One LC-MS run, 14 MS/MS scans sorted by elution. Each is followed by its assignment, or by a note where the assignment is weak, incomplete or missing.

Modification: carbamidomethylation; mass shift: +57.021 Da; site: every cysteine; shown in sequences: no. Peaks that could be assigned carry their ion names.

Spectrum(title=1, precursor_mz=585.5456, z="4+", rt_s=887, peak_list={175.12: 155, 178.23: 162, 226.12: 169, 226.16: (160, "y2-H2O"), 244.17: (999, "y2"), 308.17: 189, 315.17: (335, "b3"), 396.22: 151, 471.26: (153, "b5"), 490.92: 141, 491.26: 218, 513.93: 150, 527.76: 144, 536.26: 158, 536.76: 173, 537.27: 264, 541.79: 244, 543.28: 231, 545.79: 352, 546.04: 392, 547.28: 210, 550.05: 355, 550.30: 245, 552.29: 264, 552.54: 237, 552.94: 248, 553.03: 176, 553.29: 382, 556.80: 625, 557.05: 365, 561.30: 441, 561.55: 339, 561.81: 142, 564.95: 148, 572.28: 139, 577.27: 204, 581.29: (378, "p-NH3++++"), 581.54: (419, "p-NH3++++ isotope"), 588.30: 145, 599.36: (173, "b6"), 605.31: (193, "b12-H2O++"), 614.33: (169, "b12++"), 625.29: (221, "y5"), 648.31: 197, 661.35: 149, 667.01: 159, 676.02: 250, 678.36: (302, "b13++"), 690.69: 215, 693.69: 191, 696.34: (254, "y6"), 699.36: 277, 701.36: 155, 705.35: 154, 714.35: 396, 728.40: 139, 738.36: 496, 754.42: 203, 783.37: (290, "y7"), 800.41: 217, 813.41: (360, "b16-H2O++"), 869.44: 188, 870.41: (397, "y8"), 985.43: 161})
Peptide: KADGVKPQTNSTKNSSAITS[Phospho]PK
ID confidence: 0.75
Close rivals: KADGVKPQTNSTKNSSAIT[Phospho]SPK (prob. 0.10)
The site of the modification is ambiguous.
Protein match: Calcium/calmodulin-dependent protein kinase type II subunit beta (Camk2b, P28652) | Observed mass: 2338.153 Da

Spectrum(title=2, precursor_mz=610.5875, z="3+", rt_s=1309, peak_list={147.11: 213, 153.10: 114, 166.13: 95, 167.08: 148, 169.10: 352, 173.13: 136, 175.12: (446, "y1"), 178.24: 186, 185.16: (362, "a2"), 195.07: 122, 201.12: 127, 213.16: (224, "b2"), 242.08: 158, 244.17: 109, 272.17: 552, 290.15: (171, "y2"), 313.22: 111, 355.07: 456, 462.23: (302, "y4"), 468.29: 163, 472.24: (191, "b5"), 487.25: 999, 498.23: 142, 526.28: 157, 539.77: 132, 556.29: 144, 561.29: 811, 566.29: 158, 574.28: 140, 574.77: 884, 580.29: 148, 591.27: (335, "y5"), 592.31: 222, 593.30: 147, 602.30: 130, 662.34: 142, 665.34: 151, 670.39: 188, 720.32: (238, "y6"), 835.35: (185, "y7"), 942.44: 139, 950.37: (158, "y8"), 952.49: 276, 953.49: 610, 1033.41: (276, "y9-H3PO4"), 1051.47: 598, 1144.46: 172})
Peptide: IVDSGVQT[Phospho]DDEETADR
ID confidence: 0.95
Bonds covered: 9 of 15 | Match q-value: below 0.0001 | Protein match: Protein piccolo (Pclo, Q9QYX7) | Observed mass: 1828.741 Da

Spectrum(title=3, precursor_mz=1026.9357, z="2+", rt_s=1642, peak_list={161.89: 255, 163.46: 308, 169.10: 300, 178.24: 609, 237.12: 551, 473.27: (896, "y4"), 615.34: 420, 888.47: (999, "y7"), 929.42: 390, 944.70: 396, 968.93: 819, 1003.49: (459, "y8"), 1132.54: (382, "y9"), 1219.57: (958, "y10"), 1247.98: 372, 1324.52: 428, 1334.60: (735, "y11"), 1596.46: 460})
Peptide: YT[Phospho]SSSLDSEDCRVPTQK
ID confidence: 0.25
Close rivals: YTSS[Phospho]SLDSEDCRVPTQK (prob. 0.25); YTS[Phospho]SSLDSEDCRVPTQK (prob. 0.20); Y[Phospho]TSSSLDSEDCRVPTQK (prob. 0.10)
The site of the modification is ambiguous.
Observed mass: 2051.857 Da

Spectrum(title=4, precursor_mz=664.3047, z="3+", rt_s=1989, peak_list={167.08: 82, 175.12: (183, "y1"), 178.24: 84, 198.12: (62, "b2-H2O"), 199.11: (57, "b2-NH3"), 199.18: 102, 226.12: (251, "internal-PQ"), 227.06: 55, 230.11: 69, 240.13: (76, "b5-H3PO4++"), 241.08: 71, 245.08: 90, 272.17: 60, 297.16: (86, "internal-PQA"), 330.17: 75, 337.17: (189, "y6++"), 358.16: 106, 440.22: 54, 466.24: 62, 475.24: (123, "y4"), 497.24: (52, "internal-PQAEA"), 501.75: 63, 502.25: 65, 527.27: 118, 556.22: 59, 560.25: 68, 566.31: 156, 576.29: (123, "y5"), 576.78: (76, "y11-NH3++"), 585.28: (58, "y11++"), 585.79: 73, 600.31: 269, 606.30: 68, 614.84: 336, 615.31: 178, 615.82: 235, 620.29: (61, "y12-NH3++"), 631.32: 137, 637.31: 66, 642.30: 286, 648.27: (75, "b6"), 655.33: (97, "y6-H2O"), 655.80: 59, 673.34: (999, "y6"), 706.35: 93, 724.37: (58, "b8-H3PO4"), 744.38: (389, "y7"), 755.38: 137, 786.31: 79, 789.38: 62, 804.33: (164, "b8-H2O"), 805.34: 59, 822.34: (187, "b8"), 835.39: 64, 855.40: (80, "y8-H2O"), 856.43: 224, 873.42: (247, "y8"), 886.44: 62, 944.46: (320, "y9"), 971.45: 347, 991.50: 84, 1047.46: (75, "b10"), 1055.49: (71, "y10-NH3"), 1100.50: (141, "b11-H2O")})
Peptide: KSS[Phospho]PPASSPQAEAPTGGWR
ID confidence: 0.75
Close rivals: KS[Phospho]SPPASSPQAEAPTGGWR (prob. 0.20)
The site of the modification is ambiguous.
Protein match: G protein-coupled receptor kinase (GRK6, O70296) | Observed mass: 1989.892 Da

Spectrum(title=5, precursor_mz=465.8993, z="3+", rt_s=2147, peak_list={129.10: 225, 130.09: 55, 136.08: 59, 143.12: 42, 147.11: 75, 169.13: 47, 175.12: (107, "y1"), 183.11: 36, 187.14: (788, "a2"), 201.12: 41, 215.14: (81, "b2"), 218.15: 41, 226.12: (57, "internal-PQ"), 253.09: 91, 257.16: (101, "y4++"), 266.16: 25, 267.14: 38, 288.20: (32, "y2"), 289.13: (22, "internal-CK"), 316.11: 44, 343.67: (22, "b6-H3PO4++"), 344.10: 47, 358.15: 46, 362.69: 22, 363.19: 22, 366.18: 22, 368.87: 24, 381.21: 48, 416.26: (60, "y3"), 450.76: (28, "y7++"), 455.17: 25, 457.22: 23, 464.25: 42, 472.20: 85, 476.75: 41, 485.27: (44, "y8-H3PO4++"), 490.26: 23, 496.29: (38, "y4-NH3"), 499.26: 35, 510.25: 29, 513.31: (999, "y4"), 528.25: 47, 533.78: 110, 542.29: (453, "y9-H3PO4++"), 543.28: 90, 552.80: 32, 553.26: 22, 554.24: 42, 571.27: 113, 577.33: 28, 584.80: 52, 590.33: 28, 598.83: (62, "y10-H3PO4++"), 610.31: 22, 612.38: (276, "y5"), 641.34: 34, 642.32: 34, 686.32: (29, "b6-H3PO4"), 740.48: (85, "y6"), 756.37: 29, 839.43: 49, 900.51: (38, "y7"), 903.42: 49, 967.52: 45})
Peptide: TLNS[Phospho]CKVPQIR
ID confidence: 0.99
Bonds covered: 8 of 10 | Protein match: Ras-specific guanine nucleotide-releasing factor 2 (Rasgrf2, P70392) | Observed mass: 1394.676 Da
Likely interfering peptide: LDHKFDLM[Oxidation]YAK (3+), giving 147.11 [y1], 218.15 [y2], 366.18 [b3], 381.21 [y3], 641.34 [b5], 756.37 [b6]

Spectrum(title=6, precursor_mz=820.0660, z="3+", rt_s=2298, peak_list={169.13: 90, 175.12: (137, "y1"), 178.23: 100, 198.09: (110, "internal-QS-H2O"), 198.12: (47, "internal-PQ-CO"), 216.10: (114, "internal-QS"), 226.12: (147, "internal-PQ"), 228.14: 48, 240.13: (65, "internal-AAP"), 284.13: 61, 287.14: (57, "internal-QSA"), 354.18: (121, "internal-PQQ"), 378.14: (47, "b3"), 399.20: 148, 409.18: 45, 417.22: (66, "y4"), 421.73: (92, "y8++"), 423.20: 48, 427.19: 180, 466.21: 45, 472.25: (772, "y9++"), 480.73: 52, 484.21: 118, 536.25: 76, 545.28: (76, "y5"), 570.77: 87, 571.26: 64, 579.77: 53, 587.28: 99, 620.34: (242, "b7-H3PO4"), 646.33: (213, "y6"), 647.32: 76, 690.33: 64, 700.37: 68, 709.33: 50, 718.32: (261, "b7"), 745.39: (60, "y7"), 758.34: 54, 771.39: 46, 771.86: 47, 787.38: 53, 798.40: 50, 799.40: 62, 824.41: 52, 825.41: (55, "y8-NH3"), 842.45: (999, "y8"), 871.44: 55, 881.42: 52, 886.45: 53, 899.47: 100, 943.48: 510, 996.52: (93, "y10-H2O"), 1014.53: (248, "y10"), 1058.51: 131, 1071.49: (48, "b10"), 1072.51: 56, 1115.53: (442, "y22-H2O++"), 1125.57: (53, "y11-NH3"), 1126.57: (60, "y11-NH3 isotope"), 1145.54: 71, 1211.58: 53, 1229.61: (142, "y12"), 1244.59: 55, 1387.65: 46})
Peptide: LPS[Phospho]PTAAPQQSASQATPVTQGQGR
ID confidence: 0.90
Close rivals: LPSPT[Phospho]AAPQQSASQATPVTQGQGR (prob. 0.05)
The site of the modification is ambiguous.
Bonds covered: 12 of 23 | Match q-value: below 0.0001 | Protein match: Synapsin-1 (Syn1, O88935) | Observed mass: 2457.176 Da

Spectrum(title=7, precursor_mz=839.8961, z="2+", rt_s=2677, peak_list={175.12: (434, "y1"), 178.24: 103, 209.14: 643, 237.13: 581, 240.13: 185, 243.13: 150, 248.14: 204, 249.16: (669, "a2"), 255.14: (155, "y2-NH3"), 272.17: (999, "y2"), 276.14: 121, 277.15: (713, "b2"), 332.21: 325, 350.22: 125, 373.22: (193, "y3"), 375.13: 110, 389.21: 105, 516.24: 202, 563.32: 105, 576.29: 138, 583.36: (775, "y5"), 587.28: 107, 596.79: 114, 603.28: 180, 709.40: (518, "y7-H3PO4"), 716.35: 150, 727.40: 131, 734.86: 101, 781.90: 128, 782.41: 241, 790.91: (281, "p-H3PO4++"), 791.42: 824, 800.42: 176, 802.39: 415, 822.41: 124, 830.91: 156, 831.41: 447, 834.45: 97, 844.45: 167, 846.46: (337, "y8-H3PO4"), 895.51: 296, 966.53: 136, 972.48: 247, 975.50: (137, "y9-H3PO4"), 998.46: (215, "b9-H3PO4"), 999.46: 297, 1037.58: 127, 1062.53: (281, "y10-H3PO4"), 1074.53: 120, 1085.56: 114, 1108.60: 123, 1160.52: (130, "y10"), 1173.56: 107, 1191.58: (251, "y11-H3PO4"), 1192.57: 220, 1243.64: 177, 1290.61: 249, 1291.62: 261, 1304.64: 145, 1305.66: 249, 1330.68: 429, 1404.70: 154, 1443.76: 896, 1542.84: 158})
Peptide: IYLESEHGS[Phospho]PLTPR
ID confidence: 0.98
Bonds covered: 6 of 13 | Protein match: BCL11 transcription factor A (Bcl11a, Q9QYE3) | Observed mass: 1677.778 Da

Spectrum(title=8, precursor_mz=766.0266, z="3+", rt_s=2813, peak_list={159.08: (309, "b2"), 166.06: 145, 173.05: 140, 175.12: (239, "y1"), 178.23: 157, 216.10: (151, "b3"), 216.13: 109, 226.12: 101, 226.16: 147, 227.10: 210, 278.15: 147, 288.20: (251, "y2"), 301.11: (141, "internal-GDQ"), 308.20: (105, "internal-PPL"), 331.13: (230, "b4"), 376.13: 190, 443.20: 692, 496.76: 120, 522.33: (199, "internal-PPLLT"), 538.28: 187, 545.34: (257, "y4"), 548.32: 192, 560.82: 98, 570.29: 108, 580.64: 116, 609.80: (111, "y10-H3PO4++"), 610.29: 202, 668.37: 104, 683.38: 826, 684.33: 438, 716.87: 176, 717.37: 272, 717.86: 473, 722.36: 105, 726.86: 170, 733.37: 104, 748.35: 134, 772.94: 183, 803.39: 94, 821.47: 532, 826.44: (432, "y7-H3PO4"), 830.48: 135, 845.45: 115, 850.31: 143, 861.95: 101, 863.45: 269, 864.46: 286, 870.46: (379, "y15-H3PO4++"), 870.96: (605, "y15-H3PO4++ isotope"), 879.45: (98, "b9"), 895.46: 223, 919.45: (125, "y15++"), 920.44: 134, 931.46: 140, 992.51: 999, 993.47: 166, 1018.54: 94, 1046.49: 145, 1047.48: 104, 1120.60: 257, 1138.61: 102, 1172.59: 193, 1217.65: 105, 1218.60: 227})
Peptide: SAGDQPPLLTPKS[Phospho]PS[Phospho]DKELR
ID confidence: 0.95
Bonds covered: 8 of 19 | Protein match: [F-actin]-monooxygenase MICAL3 (Mical3, Q8CJ19) | Observed mass: 2295.058 Da

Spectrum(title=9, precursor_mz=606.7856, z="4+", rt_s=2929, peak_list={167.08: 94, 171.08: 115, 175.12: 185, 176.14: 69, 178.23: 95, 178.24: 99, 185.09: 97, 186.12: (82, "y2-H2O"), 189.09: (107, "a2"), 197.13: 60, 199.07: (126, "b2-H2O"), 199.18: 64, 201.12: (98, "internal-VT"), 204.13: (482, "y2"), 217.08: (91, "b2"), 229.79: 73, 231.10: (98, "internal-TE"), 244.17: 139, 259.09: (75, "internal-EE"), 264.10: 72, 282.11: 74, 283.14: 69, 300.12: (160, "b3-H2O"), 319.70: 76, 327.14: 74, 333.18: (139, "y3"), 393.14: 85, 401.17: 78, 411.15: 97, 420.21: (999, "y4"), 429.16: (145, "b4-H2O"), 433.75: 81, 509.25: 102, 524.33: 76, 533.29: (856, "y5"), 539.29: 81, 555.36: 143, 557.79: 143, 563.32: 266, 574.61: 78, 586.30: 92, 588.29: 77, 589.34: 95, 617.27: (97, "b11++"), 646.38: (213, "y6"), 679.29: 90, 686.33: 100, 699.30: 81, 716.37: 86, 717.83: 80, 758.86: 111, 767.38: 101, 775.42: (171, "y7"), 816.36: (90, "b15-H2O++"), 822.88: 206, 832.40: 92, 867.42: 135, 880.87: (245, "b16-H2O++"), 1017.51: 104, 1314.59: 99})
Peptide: ESTESS[Phospho]PGKHLVTSEELISEGK
ID confidence: 0.55
Close rivals: ESTES[Phospho]SPGKHLVTSEELISEGK (prob. 0.10); ESTESSPGKHLVTS[Phospho]EELISEGK (prob. 0.05); EST[Phospho]ESSPGKHLVTSEELISEGK (prob. 0.05)
The site of the modification is ambiguous.
Observed mass: 2423.113 Da

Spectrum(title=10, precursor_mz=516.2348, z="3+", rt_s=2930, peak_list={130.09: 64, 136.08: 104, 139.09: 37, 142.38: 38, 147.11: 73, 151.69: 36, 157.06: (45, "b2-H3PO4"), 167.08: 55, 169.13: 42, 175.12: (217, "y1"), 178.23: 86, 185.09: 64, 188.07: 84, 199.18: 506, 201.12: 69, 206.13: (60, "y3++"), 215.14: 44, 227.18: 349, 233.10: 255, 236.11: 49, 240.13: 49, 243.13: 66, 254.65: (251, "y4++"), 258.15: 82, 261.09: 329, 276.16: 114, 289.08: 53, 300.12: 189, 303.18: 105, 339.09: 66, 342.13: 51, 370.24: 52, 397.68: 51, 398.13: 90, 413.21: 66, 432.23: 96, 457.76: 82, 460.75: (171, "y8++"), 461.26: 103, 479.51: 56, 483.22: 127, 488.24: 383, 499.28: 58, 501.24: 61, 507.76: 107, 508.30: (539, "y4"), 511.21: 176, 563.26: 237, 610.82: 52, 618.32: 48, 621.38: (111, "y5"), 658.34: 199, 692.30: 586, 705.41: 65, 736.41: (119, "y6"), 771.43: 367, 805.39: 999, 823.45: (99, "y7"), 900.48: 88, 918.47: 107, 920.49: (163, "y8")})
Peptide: SS[Phospho]DSGLPSDIPHVR
ID confidence: 0.45
Close rivals: S[Phospho]SDSGLPSDIPHVR (prob. 0.35); SSDS[Phospho]GLPSDIPHVR (prob. 0.15)
The site of the modification is ambiguous.
Protein match: Trem-like transcript 1 protein (Treml1, Q8K558) | Observed mass: 1545.683 Da

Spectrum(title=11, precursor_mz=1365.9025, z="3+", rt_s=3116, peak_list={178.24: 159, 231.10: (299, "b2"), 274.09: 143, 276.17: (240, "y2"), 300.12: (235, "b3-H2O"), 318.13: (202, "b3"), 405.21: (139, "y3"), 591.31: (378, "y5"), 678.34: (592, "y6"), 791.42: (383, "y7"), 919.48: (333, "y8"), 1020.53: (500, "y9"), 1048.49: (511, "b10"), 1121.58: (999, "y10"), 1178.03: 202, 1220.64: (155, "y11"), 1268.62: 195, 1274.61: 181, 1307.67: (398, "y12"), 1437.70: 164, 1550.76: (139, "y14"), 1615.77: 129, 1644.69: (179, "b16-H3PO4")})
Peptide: TESVSEASTRPEGES[Phospho]DPEGADSSCNESVTTQLSSVETR
ID confidence: 0.55
Close rivals: TESVSEASTRPEGESDPEGADS[Phospho]SCNESVTTQLSSVETR (prob. 0.15); TESVSEASTRPEGESDPEGADSS[Phospho]CNESVTTQLSSVETR (prob. 0.10)
The site of the modification is ambiguous.
Observed mass: 4094.686 Da

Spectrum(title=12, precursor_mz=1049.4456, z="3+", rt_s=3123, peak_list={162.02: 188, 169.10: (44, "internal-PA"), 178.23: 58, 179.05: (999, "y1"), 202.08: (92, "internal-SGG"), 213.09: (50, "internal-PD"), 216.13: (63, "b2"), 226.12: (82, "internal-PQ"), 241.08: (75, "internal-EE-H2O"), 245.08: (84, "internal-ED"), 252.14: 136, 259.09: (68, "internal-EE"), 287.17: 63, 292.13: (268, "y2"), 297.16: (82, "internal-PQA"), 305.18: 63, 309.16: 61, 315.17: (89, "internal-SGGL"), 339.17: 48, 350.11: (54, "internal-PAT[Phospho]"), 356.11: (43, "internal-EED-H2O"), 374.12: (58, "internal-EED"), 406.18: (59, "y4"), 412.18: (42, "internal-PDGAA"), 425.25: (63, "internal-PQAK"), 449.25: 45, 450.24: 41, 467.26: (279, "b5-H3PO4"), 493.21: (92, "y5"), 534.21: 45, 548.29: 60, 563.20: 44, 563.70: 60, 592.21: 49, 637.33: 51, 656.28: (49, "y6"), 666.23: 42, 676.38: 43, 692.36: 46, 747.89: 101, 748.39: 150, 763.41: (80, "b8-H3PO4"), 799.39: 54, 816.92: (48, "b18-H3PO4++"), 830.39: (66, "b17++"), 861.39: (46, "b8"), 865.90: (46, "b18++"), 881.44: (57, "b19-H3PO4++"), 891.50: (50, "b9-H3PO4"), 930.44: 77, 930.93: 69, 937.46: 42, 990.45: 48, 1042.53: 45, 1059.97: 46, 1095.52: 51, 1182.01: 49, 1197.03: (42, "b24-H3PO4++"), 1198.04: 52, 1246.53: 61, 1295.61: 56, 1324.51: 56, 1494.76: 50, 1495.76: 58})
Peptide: KSPAT[Phospho]PQAKPDGAAGMAAEEEEDEYSGGLC
ID confidence: 0.75
Close rivals: KS[Phospho]PATPQAKPDGAAGMAAEEEEDEYSGGLC (prob. 0.15)
The site of the modification is ambiguous.
Protein match: Gamma-soluble NSF attachment protein (Napg, Q9CWZ7) | Observed mass: 3145.315 Da

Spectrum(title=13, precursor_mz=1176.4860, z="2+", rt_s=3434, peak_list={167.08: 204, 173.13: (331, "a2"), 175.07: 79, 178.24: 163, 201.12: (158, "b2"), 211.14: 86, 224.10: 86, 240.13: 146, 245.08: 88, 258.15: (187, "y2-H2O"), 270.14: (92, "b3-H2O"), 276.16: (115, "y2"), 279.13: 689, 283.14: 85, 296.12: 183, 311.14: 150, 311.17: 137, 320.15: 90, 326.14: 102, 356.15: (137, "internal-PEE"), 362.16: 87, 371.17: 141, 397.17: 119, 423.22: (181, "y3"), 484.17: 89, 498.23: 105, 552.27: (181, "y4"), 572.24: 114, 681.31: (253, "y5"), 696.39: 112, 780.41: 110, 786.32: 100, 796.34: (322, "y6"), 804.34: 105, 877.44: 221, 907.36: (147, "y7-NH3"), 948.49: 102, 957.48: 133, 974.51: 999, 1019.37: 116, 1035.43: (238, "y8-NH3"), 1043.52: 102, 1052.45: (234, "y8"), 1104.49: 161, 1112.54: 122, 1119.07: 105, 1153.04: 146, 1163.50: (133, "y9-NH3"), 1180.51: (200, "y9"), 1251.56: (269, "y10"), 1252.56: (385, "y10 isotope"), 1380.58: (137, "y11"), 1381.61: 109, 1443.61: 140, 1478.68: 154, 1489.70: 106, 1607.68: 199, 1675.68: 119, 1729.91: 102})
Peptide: SLSSGFS[Phospho]PEEAQQQDEEFEK
ID confidence: 0.85
Close rivals: SLS[Phospho]SGFSPEEAQQQDEEFEK (prob. 0.05)
The site of the modification is ambiguous.
Bonds covered: 10 of 19 | Protein match: 182 kDa tankyrase-1-binding protein (Tnks1bp1, P58871) | Observed mass: 2350.957 Da

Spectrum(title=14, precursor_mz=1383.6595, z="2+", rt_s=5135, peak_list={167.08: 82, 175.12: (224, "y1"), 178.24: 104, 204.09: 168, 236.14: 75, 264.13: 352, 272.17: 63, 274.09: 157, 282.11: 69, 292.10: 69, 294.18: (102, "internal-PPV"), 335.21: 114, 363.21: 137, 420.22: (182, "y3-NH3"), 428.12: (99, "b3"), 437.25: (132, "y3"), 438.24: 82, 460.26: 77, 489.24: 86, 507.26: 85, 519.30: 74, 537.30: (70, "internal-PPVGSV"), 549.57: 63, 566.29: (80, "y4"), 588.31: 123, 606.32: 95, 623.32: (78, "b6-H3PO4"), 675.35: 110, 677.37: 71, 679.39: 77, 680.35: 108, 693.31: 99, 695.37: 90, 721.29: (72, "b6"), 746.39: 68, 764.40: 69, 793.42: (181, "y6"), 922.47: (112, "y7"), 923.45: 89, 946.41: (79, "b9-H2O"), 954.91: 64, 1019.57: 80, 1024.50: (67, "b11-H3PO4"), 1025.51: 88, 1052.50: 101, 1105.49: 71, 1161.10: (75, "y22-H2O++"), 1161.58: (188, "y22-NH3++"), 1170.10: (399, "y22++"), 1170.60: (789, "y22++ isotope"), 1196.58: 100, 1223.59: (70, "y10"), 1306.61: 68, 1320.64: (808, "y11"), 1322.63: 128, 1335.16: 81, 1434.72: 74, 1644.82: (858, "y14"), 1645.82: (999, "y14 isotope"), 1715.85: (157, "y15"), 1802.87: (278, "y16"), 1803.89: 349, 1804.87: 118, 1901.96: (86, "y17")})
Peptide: YPS[Phospho]PPVGSVSAPNLPTAEENLEYVR
ID confidence: 0.99
Bonds covered: 13 of 24 | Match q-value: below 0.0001 | Protein match: Crk-like protein (Crkl, P47941) | Observed mass: 2765.304 Da

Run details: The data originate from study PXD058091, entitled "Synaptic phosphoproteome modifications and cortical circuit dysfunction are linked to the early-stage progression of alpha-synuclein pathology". Biological source: Mus musculus. Proteins were digested with trypsin. Fragmentation by HCD; spectra measured on Orbitrap Fusion Lumos.